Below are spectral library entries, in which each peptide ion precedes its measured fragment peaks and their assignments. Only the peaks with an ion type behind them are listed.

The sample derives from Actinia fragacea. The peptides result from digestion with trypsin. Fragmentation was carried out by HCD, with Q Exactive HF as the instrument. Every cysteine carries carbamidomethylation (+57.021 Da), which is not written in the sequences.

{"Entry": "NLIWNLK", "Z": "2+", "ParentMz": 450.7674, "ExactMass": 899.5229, "ms2": [[200.138, 100, "a2"], [560.315, 51, "y4"], [673.401, 50, "y5"], [228.133, 26, "b2"], [414.211, 21, "internal-IWN"], [374.237, 20, "y3"], [147.112, 14, "y1"], [260.195, 13, "y2"], [300.170, 13, "internal-IW"], [129.102, 11, "y1-H2O"], [159.091, 11, "imm(W)"], [301.128, 11, "internal-WN"], [786.480, 8, "y6"]]}
Conf.: 0.99

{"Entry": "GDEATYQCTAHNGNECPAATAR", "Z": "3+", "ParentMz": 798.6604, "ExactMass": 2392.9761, "ms2": [[586.327, 100, "y6"], [173.055, 80, "b2"], [1011.427, 70, "y18^2"], [302.097, 59, "b3"], [870.863, 56, "y16-NH3^2"], [960.901, 55, "y17^2"], [1297.558, 50, "y12"], [1160.504, 49, "y11"], [815.338, 39, "y15^2"], [746.352, 27, "y7"], [201.086, 26, "internal-EA"], [136.075, 26, "imm(Y)"], [102.055, 25, "imm(E)"], [1046.464, 23, "y10"], [373.135, 23, "b4"], [1002.916, 22, "y18-NH3^2"], [870.369, 20, "y16-H2O^2"], [649.287, 20, "y12^2"], [418.239, 20, "y4"], [175.118, 20, "y1"], [806.830, 19, "y15-NH3^2"], [110.071, 18, "imm(H)"], [101.071, 17, "imm(Q)"], [879.372, 17, "y16^2"], [274.102, 15, "a3"], [245.076, 14, "internal-DE"], [735.326, 13, "y14^2"]]}
Conf.: 0.99

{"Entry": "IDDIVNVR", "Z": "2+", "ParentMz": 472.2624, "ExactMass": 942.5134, "ms2": [[830.432, 100, "y7"], [715.404, 94, "y6"], [487.296, 51, "y4"], [175.118, 49, "y1"], [600.379, 45, "y5"], [201.122, 45, "a2"], [229.117, 31, "b2"], [344.143, 31, "b3"], [388.228, 18, "y3"], [158.092, 8, "y1-NH3"], [274.186, 8, "y2"], [371.202, 8, "y3-NH3"], [327.202, 7, "internal-IVN"], [257.160, 6, "y2-NH3"], [316.148, 5, "a3"]]}
Conf.: 0.99